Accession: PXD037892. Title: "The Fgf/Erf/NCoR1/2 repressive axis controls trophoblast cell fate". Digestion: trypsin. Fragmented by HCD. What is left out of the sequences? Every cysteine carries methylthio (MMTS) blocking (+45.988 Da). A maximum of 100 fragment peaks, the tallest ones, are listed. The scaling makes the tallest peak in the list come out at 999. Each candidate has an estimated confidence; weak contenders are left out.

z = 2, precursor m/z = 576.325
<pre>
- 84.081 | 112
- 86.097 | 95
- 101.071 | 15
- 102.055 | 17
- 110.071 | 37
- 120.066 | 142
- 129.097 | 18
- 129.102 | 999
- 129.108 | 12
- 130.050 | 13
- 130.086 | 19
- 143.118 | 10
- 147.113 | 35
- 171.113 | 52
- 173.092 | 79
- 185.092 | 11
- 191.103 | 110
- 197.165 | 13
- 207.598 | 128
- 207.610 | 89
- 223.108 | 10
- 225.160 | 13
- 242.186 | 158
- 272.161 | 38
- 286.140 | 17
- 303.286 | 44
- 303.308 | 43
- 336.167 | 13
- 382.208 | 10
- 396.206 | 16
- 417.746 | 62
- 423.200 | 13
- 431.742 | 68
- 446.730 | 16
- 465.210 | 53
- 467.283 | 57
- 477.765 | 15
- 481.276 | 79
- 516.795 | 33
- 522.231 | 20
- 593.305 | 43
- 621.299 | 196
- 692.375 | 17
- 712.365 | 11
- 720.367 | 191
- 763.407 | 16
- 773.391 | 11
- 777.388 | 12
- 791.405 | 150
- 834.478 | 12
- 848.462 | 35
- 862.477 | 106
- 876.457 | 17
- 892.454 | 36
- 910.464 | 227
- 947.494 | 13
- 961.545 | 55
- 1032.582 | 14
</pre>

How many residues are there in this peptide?
Length: 11 residues.

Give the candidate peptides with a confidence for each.
LKPTHEGVVAT, 99%

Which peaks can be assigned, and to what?
84.081 immonium K-NH3 | 86.097 immonium L/I | 102.055 y1-H2O | 110.071 immonium H | 120.066 y1 | 173.092 y2-H2O | 191.103 y2 | 225.160 b2-NH3 | 242.186 b2 | 272.161 y3-H2O | 286.140 int(EGV) | 336.167 int(PTH) | 382.208 b7²⁺ | 423.200 int(HEGV) | 431.742 b8²⁺ | 446.730 y9-H2O²⁺ | 465.210 int(PTHE) | 481.276 b9²⁺ | 516.795 b10²⁺ | 522.231 int(PTHEG) | 621.299 int(PTHEGV) | 712.365 y7 | 763.407 b7 | 834.478 a8 | 862.477 b8 | 892.454 y9-H2O | 910.464 y9 | 961.545 b9 | 1032.582 b10

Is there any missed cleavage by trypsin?
Missed cleavages: none.